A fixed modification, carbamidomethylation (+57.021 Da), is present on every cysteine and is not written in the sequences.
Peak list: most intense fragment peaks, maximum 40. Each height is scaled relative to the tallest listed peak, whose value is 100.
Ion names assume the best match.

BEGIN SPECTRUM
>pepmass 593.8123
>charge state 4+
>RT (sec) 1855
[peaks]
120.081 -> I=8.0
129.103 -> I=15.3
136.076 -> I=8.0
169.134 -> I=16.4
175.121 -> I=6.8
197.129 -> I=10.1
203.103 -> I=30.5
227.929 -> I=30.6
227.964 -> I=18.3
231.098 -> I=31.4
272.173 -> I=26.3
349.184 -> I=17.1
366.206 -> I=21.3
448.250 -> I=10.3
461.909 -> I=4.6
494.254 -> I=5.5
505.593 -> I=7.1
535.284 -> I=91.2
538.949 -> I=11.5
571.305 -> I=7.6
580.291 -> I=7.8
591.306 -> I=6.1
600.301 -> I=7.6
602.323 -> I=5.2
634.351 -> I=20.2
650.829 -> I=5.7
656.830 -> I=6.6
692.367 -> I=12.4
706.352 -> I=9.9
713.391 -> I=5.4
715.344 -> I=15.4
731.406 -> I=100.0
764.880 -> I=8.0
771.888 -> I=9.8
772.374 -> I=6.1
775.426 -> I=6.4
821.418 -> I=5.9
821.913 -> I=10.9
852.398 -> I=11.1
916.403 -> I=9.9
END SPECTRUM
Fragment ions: 175.121 [y1+ +R], 349.184 [y3+ +SS], 448.250 [y4+ +V], 535.284 [y5+ +S], 634.351 [y6+ +V], 731.406 [y7+ +P], 366.206 [y7++], 231.098 [b2+ +TE], 650.829 [b12++], 715.344 [b13++ +E], 771.888 [b14++ +I], 821.418 [b15++ +V], 580.291 [b16+++ +P], 713.391 [y7-H2O+], 203.103 [a2+], 169.134 [int(VP-CO)], 197.129 [int(VP)], 120.081 [immonium F], 821.913 [b15++ 13C]
Best match: TESAQKAGHFDKEIVPVSVSSR [0.90]
Mods: none; Error: +2.9 ppm; Bond coverage: 10 of 21; Neutral mass: 2371.220 Da; Stretches of unproven order: T1-E2, S3-K12

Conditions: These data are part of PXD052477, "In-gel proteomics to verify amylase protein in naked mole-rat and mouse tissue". The study's record names Mus musculus and Heterocephalus glaber. Recorded for this sample: extract: in-gel tryptic digest. Enzyme: trypsin. Peptides were fragmented with HCD and the spectra were recorded on Orbitrap Exploris 480.